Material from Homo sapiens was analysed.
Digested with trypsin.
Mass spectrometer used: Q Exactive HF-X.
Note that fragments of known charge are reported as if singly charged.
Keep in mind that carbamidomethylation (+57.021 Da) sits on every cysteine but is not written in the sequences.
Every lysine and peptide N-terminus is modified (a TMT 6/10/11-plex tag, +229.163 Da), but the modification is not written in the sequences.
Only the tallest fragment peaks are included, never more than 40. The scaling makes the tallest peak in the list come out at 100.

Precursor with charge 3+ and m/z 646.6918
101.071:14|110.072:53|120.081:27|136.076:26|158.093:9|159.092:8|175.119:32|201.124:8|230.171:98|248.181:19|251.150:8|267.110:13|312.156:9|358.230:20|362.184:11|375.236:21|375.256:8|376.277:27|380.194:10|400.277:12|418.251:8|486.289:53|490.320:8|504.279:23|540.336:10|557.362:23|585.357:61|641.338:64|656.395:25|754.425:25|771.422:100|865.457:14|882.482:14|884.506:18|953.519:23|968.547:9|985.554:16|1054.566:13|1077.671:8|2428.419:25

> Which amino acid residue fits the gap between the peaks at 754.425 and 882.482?
The spacing comes out at 128.057. That corresponds to glutamine (Q), residue mass 128.059.

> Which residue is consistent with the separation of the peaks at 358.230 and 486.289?
The residue matching the gap of 128.059 is glutamine (Q), residue mass 128.059.

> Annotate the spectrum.
imm(Q) (101.071); imm(H) (110.072); y1-17 (158.093); y1 (175.119); internal LS (201.124); intact tag (230.171); internal LH (251.150); internal HE (267.110); b1 (358.230); internal LHE-18 (362.184); y3 (375.236); internal LHE (380.194); b2 (486.289); y4 (504.279); a3 (557.362); b3 (585.357); y5 (641.338); b4 (656.395); y6 (754.425); b5 (771.422); y7-17 (865.457); y7 (882.482); b6 (884.506); y8 (953.519); b7 (985.554); y9 (1054.566)

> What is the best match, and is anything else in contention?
{"QQVADLTAQLHELSR": "almost certain, 99%"}

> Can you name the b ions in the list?
b1, b2, b3, b4, b5, b6 and b7.